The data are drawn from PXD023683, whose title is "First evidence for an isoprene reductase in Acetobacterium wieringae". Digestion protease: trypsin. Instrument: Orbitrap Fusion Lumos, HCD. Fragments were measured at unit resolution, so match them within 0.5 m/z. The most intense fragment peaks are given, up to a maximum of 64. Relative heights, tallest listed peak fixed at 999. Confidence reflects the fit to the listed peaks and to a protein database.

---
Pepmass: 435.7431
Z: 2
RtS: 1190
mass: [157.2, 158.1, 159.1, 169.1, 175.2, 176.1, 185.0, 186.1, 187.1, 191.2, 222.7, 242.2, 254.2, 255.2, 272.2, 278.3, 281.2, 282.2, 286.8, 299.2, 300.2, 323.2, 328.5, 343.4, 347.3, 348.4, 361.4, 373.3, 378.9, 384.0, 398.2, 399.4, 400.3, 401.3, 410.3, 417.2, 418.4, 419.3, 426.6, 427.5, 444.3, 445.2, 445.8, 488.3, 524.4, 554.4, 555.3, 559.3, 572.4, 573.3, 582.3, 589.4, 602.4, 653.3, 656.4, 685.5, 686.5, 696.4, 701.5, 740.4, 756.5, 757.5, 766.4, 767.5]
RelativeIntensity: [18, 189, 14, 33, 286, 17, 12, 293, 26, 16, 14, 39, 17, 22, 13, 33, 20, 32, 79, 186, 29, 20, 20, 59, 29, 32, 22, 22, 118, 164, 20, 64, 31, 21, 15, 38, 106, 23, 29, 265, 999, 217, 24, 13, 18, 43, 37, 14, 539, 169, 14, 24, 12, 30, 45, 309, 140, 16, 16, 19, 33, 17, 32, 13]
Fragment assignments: 175.2 -> y1; 347.3 -> y3; 444.3 -> y4; 572.4 -> y5; 286.8 -> y5^2; 685.5 -> y6; 756.5 -> y7; 378.9 -> y7^2; 186.1 -> b2; 299.2 -> b3; 524.4 -> b5; 554.4 -> y5-H2O; 169.1 -> b2-NH3; 281.2 -> b3-H2O; 282.2 -> b3-NH3; 158.1 -> a2 or y1-NH3; 445.2 -> y4 M+1; 573.3 -> y5 M+1; 686.5 -> y6 M+1; 757.5 -> y7 M+1
Interpretation: NAIKPGDR
Estimated confidence: confident
Calculated mass: 869.4719 Da | Intensity explained: 71% | Cleavages seen: 6 of 7 | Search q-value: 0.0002 | Measured neutral mass: 869.472 Da | Residues whose order the peaks leave open: G6-D7